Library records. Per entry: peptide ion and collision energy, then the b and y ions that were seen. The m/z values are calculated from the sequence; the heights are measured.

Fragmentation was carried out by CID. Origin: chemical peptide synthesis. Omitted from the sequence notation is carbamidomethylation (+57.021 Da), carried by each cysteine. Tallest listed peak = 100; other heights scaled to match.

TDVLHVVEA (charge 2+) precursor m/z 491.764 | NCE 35
217.082 5 b2+
219.098 10 y2+
316.150 4 b3+
318.166 3 y3+
333.184 2 b6++
382.719 6 b7++
383.727 2 y7++
417.234 3 y4+
429.234 6 b4+
441.240 2 y8++
447.240 100 b8++
554.293 3 y5+
566.293 3 b5+
665.362 7 b6+
667.377 7 y6+
764.430 55 b7+
766.446 12 y7+
893.473 15 b8+

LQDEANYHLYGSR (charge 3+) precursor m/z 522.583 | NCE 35
242.150 8 b2+
357.177 2 b3+
448.225 1 y7++
482.236 2 y4+
486.219 2 b4+
505.246 5 y8++
540.765 7 y9++
595.320 2 y5+
605.286 5 y10++
662.799 100 y11++
726.829 5 y12++
732.379 2 y6+

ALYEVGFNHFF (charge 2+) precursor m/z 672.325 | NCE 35
313.155 5 y2+
348.192 7 b3+
434.211 2 y7++
450.214 7 y3+
477.234 18 b4+
498.732 1 y8++
516.251 8 b9++
564.257 18 y4+
576.303 48 b5+
580.264 32 y9++
589.785 7 b10++
633.324 13 b6+
636.806 4 y10++
711.325 19 y5+
768.346 100 y6+
780.393 10 b7+
867.415 42 y7+
894.436 3 b8+
996.457 21 y8+
1031.495 12 b9+
1159.521 18 y9+
1178.563 6 b10+

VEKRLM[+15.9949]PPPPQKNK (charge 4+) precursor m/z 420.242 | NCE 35
130.422 5 y3+++
147.113 4 y1+
173.108 2 y4+++
195.129 2 y3++
209.471 2 b5+++
229.118 6 b2+
257.161 16 b4++
258.483 3 b6+++
259.158 1 y4++
261.156 5 y2+
270.161 2 y7+++
290.834 6 b7+++
302.512 7 y8+++
307.685 4 y5++
313.703 25 b5++
323.185 21 b8+++
351.523 3 y9+++
355.536 23 b9+++
356.211 6 y6++
357.213 4 b3+
387.221 16 b6++
387.886 13 b10+++
389.251 19 y3+
404.737 72 y7++
430.573 6 b11+++
435.747 30 b7++
441.252 9 y11+++
453.264 11 y8++
473.271 12 b12+++
484.273 100 b8++
511.285 26 b13+++
513.314 17 b4+
517.309 71 y4+
526.781 29 y9++
532.800 12 b9++
581.326 13 b10++
583.324 4 y10++
614.362 18 y5+
626.398 2 b5+
645.355 9 b11++
661.374 3 y11++
709.403 4 b12++
711.415 5 y6+
808.468 1 y7+